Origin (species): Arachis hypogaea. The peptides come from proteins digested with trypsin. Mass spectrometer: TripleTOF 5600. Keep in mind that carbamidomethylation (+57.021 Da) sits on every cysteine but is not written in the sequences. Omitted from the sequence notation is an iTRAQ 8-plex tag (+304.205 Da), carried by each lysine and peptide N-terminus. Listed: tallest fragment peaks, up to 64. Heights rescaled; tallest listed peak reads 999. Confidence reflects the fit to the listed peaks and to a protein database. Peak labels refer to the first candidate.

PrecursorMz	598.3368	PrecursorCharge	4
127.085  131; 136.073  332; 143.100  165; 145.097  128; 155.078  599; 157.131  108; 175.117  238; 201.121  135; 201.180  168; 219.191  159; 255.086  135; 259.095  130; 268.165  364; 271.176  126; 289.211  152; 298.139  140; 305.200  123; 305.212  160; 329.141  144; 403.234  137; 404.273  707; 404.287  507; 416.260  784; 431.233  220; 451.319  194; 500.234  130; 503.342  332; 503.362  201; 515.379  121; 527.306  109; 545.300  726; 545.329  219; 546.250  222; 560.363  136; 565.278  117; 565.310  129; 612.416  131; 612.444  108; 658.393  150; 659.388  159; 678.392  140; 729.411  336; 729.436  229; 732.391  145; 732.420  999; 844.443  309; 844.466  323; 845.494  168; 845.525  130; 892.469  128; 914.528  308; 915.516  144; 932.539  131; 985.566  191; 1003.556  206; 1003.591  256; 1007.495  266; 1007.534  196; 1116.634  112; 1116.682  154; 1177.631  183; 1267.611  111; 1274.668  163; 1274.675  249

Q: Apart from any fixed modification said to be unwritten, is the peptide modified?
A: No modification to report.

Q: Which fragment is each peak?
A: 175.117 = y1 +R | 416.260 = y4 +GAI | 545.300 = y5 +E | 658.393 = y6 +I | 729.436 = y7 +A | 844.443 = y8 +D | 1007.534 = y9 +Y | 1177.631 = y11 +GL | 1274.675 = y12 +P | 404.287 = b1 +V | 503.342 = b2 +V | 560.363 = b3 +G | 732.420 = b5 +GD | 845.494 = b6 +I | 932.539 = b7 +S | 1003.556 = b8 +A | 271.176 = y2-NH3 | 914.528 = b7-H2O | 985.566 = b8-H2O | 201.121 = IS internal | 268.165 = IPG internal | 136.073 = Y immonium | 305.212 = intact tag

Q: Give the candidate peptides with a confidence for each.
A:
- VVGGDISAIPGLYDAIEGAIR: confident

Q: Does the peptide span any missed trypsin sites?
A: None were missed.

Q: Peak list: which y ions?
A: y1, y4, y5, y6, y7, y8, y9, y11 and y12.